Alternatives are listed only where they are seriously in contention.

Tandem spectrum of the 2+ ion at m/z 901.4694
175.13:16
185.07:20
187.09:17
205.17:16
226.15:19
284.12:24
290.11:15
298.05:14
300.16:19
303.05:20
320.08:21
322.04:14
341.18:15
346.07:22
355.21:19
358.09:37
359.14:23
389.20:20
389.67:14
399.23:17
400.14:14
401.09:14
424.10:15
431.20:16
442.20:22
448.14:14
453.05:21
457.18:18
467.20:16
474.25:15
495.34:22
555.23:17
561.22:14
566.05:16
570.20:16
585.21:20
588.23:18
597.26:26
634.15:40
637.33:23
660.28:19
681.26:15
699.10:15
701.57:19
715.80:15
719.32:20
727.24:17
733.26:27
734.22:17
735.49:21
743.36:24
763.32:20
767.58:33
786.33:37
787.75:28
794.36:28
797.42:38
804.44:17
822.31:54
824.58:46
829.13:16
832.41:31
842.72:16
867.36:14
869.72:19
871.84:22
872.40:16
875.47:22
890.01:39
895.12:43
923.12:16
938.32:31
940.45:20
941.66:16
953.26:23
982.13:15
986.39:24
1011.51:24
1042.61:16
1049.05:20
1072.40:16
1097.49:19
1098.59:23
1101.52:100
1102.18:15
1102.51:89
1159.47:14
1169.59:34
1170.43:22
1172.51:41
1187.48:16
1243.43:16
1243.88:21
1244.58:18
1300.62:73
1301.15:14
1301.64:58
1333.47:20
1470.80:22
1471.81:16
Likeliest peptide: ALM(ox)GIGAAPEGVISAAAMR
Confidence: near certain, 99%
Lower-ranked matches: none found
Mods: oxidation on M3 | Formula: C76H132N22O24S2 | Calculated monoisotopic mass: 1800.9226 Da | Cleavages seen: 11 of 18 | Source protein: D-fructose 1,6-bisphosphatase class 2/sedoheptulose 1,7-bisphosphatase (Tery_0948, Q117I5) | Protein positions: 216-234 | Observed mass: 1800.924 Da | Cleavage: one end was not made by the enzyme | Residues whose order the peaks leave open: A1-L2, P9-E10, G11-V12, I13-A15, A16-M18
Peak annotations:
175.13,y1
185.07,b2
389.20,b4
431.20,y4-NH3
448.14,y4
474.25,a5
588.23,y6-H2O
719.32,y7
875.47,y9
1101.52,y11
1172.51,y12
1243.43,y13
1300.62,y14
1470.80,y16
1471.81,y16 iso1

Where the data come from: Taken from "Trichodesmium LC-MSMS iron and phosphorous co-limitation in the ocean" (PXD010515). Sample from Trichodesmium erythraeum IMS101. Proteins extracted, embedded in polyacrylamide tube gel, reduced, alkylated, trypsin digested, peptides extracted; label-free LC-MS/MS on Orbitrap Fusion. The peptides result from digestion with trypsin. MS/MS acquired on Orbitrap Fusion. Fragment m/z values are accurate only to about 0.5.